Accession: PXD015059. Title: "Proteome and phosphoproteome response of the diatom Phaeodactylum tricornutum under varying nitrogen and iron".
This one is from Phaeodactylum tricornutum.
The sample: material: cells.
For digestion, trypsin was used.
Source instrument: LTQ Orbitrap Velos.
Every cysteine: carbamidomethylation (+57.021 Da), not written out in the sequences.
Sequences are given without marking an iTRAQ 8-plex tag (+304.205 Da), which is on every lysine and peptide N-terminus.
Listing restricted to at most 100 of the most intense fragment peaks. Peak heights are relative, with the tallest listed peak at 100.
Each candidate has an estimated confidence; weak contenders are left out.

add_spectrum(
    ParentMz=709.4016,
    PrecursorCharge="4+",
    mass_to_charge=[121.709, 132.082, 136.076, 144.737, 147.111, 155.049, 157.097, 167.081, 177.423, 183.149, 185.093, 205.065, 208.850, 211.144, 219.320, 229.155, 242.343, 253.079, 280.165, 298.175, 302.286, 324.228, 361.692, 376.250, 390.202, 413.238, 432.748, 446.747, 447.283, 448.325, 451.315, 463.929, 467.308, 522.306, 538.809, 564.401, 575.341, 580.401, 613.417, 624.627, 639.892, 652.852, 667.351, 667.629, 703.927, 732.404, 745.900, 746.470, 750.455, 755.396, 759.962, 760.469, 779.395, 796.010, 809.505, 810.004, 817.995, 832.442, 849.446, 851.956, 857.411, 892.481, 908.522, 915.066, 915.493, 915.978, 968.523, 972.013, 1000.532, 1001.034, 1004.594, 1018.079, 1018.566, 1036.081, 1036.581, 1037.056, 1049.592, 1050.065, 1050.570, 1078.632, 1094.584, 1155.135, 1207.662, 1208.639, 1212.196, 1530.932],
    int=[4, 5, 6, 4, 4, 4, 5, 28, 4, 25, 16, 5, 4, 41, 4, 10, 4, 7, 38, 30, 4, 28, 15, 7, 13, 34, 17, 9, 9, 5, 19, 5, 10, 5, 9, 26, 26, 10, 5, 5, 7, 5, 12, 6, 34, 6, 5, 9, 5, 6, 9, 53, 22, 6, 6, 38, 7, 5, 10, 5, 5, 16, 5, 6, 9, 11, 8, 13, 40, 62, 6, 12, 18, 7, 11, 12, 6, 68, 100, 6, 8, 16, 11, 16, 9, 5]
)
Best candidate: AAQM[+15.9949]GILALM[+15.9949]VHEQLGVPIIPSLP [0.99]
Modified residues: oxidation on M4 and oxidation on M10
Monoisotopic mass: 2833.5752 Da
Precursor error: +0.7 ppm
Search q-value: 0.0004
Protein match: Uncharacterized protein (PTTT1_LOCUS15334, A0A8J9T9Z0)
Residues: 134-157
Species: Phaeodactylum tricornutum
Measured neutral mass: 2833.577 Da
Ions assigned:
229.16	y2
413.24	y4
376.25	b1
447.28	b2
575.34	b3
779.40	b5
892.48	b6
915.49	b14^2
972.01	b15^2
1000.53	b16^2
1050.07	b17^2
1155.14	b19^2
211.14	y2-H2O
298.18	y3-H2O
324.23	int(PII)
1001.03	b16^2 iso1
1050.57	b17^2 iso1